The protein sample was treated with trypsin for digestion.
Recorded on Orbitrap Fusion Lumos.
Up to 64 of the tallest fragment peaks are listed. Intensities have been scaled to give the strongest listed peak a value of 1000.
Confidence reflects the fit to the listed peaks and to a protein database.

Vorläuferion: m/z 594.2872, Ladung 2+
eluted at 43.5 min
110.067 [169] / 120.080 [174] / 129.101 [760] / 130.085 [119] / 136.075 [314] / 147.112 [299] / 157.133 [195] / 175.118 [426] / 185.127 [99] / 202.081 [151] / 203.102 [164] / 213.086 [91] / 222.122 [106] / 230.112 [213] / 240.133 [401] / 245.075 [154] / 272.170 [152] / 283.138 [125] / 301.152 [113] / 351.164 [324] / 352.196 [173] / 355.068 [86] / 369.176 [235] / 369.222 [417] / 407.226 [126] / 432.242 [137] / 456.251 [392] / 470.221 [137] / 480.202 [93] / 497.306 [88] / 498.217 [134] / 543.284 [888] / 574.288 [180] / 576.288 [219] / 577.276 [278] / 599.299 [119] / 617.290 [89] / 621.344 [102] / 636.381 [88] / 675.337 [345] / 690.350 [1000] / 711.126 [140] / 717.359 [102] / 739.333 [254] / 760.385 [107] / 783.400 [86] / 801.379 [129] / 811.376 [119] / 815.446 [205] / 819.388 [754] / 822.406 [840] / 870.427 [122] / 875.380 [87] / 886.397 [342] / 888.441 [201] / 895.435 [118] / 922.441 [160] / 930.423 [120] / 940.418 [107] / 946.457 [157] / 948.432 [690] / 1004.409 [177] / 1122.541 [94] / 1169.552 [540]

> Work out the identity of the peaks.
{"immonium F": 120.080, "y1": 175.118, "b2-H2O": 222.122, "b2": 240.133, "y2": 272.170, "b3-H2O": 351.164, "y3-NH3": 352.196, "b3": 369.176, "y3": 369.222, "y4": 456.251, "a4": 470.221, "b4-H2O": 480.202, "b4": 498.217, "y5": 543.284, "y6": 690.350, "y7-H2O": 801.379, "y7": 819.388, "y8-H2O": 930.423, "y8": 948.432}

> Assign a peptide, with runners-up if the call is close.
(pyro)-QKEEFSSPPR
Probability: 99%
Could also be: nothing close

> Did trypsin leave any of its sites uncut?
missed=1; after K2.

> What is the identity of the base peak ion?
That's y6 at m/z 690.350, in other words the last 6 residues (FSSPPR), charge 1+.

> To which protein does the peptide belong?
Dynein heavy chain coiled coil stalk domain-containing protein (g.22161, A0A1B6F861, Cuerna arida), residues 1290 to 1299; the same sequence is also encoded elsewhere (other genes: 1).

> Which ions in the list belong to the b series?
b2, b3 and b4.